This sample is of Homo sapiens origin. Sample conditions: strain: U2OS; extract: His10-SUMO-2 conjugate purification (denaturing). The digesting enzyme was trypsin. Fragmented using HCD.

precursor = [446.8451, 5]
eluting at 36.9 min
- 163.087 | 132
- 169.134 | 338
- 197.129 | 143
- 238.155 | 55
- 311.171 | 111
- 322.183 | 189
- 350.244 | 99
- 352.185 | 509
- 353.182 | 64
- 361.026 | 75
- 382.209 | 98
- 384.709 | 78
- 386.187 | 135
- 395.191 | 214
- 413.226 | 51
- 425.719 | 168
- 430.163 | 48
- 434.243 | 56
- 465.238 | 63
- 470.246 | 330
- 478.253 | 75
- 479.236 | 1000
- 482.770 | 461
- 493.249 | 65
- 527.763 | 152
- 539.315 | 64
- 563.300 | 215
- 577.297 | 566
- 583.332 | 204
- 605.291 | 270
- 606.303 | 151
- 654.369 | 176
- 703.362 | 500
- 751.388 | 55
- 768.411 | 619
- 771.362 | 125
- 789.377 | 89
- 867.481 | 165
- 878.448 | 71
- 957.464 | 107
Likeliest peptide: RHSSHPSPAPVLPVNALGHTR
ID confidence: secure, 99%
Alternative assignments: none
PTMs: none; Elemental formula: C97H156N34O27; Explained intensity: 72%; Bond coverage: 12 of 20; From protein: Autism susceptibility gene 2 protein (AUTS2, Q8WXX7); Position in protein: 850-870; Protein's organism: Homo sapiens; Neutral mass: 2229.189 Da; Stretches of unproven order: R1-H5, P6-S7, P8-A9, H19-R21
Explained peaks:
mz,ion
413.226,y3
470.246,y4
583.332,y5
654.369,y6
768.411,y7
384.709,y7(2+)
867.481,y8
434.243,y8(2+)
482.770,y9(2+)
322.183,y9(3+)
539.315,y10(2+)
605.291,b5
789.377,b7
395.191,b7(2+)
957.464,b9
479.236,b9(2+)
527.763,b10(2+)
577.297,b11(2+)
751.388,y7-NH3
771.362,b7-H2O
386.187,b7-H2O(2+)
169.134,int. PV-CO
197.129,int. PV
311.171,int. PVN
353.182,int. PSPA
382.209,int. PVNA